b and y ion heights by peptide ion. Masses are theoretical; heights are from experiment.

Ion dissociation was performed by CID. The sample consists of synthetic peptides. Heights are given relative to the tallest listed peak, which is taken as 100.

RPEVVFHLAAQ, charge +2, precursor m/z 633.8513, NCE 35
[218.114, 2] (y2), [254.161, 2] (b2), [289.151, 1] (y3), [383.204, 1] (b3), [402.235, 3] (y4),
[433.238, 50] (b7^2+), [482.272, 2] (b4), [489.780, 43] (b8^2+), [525.298, 100] (b9^2+), [539.294, 5] (y5),
[555.801, 2] (y10^2+), [560.817, 56] (b10^2+), [581.341, 7] (b5), [686.362, 3] (y6), [728.409, 17] (b6),
[785.430, 1] (y7), [865.468, 18] (b7), [978.552, 9] (b8), [1013.541, 1] (y9), [1049.589, 4] (b9),
[1110.594, 1] (y10), [1120.626, 3] (b10)

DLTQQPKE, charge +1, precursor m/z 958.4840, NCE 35
[276.155, 2] (y2), [330.166, 8] (b3), [373.208, 64] (y3), [458.225, 11] (b4), [501.267, 12] (y4),
[586.283, 56] (b5), [629.325, 14] (y5), [683.336, 7] (b6), [730.373, 30] (y6), [811.431, 21] (b7),
[843.457, 100] (y7)

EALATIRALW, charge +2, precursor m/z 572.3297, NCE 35
[201.087, 6] (b2), [205.097, 38] (y1), [314.171, 8] (b3), [318.181, 8] (y2), [385.208, 9] (b4),
[389.218, 4] (y3), [413.743, 5] (b8^2+), [415.748, 2] (y7^2+), [470.285, 15] (b9^2+), [472.290, 10] (y8^2+),
[486.256, 7] (b5), [507.808, 2] (y9^2+), [545.319, 30] (y4), [599.340, 3] (b6), [658.404, 34] (y5),
[755.441, 11] (b7), [759.451, 48] (y6), [826.478, 15] (b8), [830.488, 34] (y7), [939.562, 100] (b9),
[943.572, 11] (y8)

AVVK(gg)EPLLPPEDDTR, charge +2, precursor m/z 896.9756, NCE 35
[276.167, 2] (y2), [391.194, 1] (y3), [506.221, 1] (y4), [512.319, 3] (b4), [531.321, 3] (b9^2+),
[576.798, 1] (y10^2+), [579.848, 1] (b10^2+), [635.263, 2] (y5), [641.362, 11] (b5), [644.369, 2] (b11^2+),
[732.316, 3] (y6), [762.389, 4] (y12^2+), [809.920, 1] (b14^2+), [811.923, 8] (y13^2+), [829.369, 100] (y7),
[851.499, 5] (b7), [861.457, 1] (y14^2+), [942.453, 6] (y8), [964.583, 70] (b8), [1055.537, 1] (y9),
[1061.635, 1] (b9), [1152.589, 38] (y10), [1281.632, 8] (y11), [1287.731, 1] (b11), [1402.758, 2] (b12),
[1517.785, 3] (b13)

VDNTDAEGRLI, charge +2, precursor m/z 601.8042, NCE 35
[215.103, 4] (b2), [245.186, 11] (y2), [329.146, 4] (b3), [329.698, 2] (y6^2+), [401.287, 8] (y3),
[430.193, 11] (b4), [437.735, 2] (y8^2+), [458.309, 67] (y4), [479.715, 31] (b9^2+), [494.757, 24] (y9^2+),
[536.257, 100] (b10^2+), [545.220, 42] (b5), [552.270, 9] (y10^2+), [587.351, 38] (y5), [616.257, 9] (b6),
[658.388, 44] (y6), [745.300, 13] (b7), [773.415, 42] (y7), [802.321, 4] (b8), [874.463, 15] (y8),
[958.422, 36] (b9), [988.506, 18] (y9), [1071.506, 14] (b10), [1103.533, 5] (y10)

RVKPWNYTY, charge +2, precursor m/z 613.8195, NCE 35
[182.081, 5] (y1), [256.177, 16] (b2), [283.129, 14] (y2), [334.206, 3] (b5^2+), [384.272, 89] (b3),
[391.227, 3] (b6^2+), [446.192, 5] (y3), [472.759, 52] (b7^2+), [481.325, 6] (b4), [486.235, 3] (y7^2+),
[523.283, 100] (b8^2+), [560.235, 3] (y4), [667.404, 25] (b5), [746.314, 3] (y5), [781.447, 33] (b6),
[843.367, 59] (y6), [944.510, 30] (b7), [971.462, 3] (y7), [1045.558, 3] (b8), [1070.531, 2] (y8)

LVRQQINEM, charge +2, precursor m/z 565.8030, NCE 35
[213.160, 5] (b2), [279.101, 7] (y2), [313.193, 2] (b5^2+), [369.261, 12] (b3), [393.144, 24] (y3),
[426.756, 6] (b7^2+), [459.727, 2] (y7^2+), [491.277, 100] (b8^2+), [497.319, 6] (b4), [506.228, 20] (y4),
[509.261, 4] (y8^2+), [625.378, 37] (b5), [634.286, 3] (y5), [738.462, 58] (b6), [762.345, 6] (y6),
[852.505, 30] (b7), [918.446, 14] (y7), [981.548, 8] (b8)

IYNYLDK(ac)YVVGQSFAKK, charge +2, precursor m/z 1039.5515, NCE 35
[346.245, 2] (y3), [391.198, 15] (b3), [432.751, 3] (y8^2+), [482.285, 3] (y9^2+), [493.313, 4] (y4),
[554.261, 14] (b4), [558.274, 3] (b8^2+), [563.816, 4] (y10^2+), [580.345, 16] (y5), [607.808, 5] (b9^2+),
[648.869, 4] (y11^2+), [657.342, 1] (b10^2+), [667.345, 7] (b5), [685.853, 6] (b11^2+), [706.383, 6] (y12^2+),
[708.404, 9] (y6), [749.882, 2] (b12^2+), [762.925, 6] (y13^2+), [765.425, 100] (y7), [782.372, 11] (b6),
[793.398, 4] (b13^2+), [844.456, 29] (y14^2+), [864.494, 75] (y8), [866.933, 9] (b14^2+), [901.478, 32] (y15^2+),
[902.451, 19] (b15^2+), [952.477, 29] (b7), [963.562, 59] (y9), [966.499, 11] (b16^2+), [983.009, 41] (y16^2+),
[1115.541, 17] (b8), [1126.625, 52] (y10), [1214.609, 26] (b9), [1296.731, 65] (y11), [1313.678, 17] (b10),
[1370.699, 12] (b11), [1411.758, 58] (y12), [1498.758, 8] (b12), [1524.842, 25] (y13), [1585.790, 6] (b13),
[1687.905, 4] (y14), [1801.948, 7] (y15), [1931.990, 5] (b16)

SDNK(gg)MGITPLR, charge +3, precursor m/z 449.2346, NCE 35
[175.119, 3] (y1), [193.132, 9] (y3^2+), [203.066, 4] (b2), [243.655, 26] (y4^2+), [280.127, 1] (b4^2+),
[288.203, 4] (y2), [300.197, 6] (y5^2+), [317.109, 2] (b3), [328.708, 5] (y6^2+), [345.647, 10] (b5^2+),
[374.158, 6] (b6^2+), [385.256, 86] (y3), [394.228, 6] (y7^2+), [430.700, 100] (b7^2+), [481.224, 56] (b8^2+),
[486.303, 86] (y4), [515.297, 2] (y8^2+), [559.247, 8] (b4), [572.319, 16] (y9^2+), [586.292, 3] (b10^2+),
[599.388, 10] (y5), [656.409, 21] (y6), [690.288, 11] (b5), [747.309, 9] (b6), [860.393, 10] (b7),
[961.441, 2] (b8)

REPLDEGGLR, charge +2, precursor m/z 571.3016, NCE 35
[175.119, 4] (y1), [286.151, 10] (b2), [402.246, 34] (y4), [427.704, 1] (b8^2+), [428.730, 2] (y8^2+),
[496.288, 4] (b4), [531.289, 99] (y5), [611.315, 100] (b5), [646.315, 3] (y6), [740.357, 21] (b6),
[797.379, 2] (b7), [854.400, 8] (b8), [856.452, 30] (y8), [967.484, 13] (b9), [985.495, 11] (y9)

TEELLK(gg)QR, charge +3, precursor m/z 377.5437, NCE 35
[175.119, 20] (y1), [231.098, 65] (b2), [273.161, 61] (y3^2+), [303.178, 89] (y2), [329.703, 42] (y4^2+),
[360.140, 25] (b3), [386.245, 15] (y5^2+), [414.727, 13] (b6^2+), [450.767, 100] (y6^2+), [473.224, 43] (b4),
[478.756, 3] (b7^2+), [515.288, 22] (y7^2+), [545.315, 45] (y3), [586.308, 22] (b5), [658.399, 13] (y4),
[771.484, 6] (y5), [828.446, 1] (b6), [900.526, 7] (y6)